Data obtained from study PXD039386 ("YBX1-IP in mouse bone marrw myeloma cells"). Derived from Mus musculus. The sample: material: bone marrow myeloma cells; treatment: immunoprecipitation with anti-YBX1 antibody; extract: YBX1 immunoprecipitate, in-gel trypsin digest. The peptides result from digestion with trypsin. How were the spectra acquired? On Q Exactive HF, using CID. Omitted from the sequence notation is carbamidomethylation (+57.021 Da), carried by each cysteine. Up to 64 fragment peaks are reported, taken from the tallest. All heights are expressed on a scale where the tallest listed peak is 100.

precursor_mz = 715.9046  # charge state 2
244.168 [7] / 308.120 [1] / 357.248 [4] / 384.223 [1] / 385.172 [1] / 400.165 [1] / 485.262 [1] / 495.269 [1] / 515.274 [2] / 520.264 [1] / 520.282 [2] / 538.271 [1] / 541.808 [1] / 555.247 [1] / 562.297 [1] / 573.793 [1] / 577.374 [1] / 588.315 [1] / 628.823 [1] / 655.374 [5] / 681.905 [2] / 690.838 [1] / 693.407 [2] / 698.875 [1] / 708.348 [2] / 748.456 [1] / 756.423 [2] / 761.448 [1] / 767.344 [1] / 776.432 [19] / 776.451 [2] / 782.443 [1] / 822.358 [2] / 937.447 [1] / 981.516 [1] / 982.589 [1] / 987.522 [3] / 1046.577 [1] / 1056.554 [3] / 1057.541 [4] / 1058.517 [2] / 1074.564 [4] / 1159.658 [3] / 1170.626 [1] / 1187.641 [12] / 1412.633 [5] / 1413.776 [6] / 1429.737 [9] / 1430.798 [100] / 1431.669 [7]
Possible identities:
* RYEILTPNSIPK: firm
Modified residues: none | Elemental formula: C65H107N17O19 | Mass error: +1.2 ppm | Explained intensity: 68% | Bond coverage: 7 of 11 | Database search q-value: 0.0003 | From protein: Myosin-9 (Myh9, Q8VDD5) | Protein positions: 720-731 | Order not fixed by the main ion series: R1-E3, P7-N8, P11-K12
Peak identities: 244.17 y2 | 357.25 y3 | 655.37 y6 | 756.42 y7 | 982.59 y9 | 562.30 b4 | 776.43 b6 | 987.52 b8 | 1074.56 b9 | 1187.64 b10 | 485.26 b8-H2O++ | 1056.55 b9-H2O | 1430.80 precursor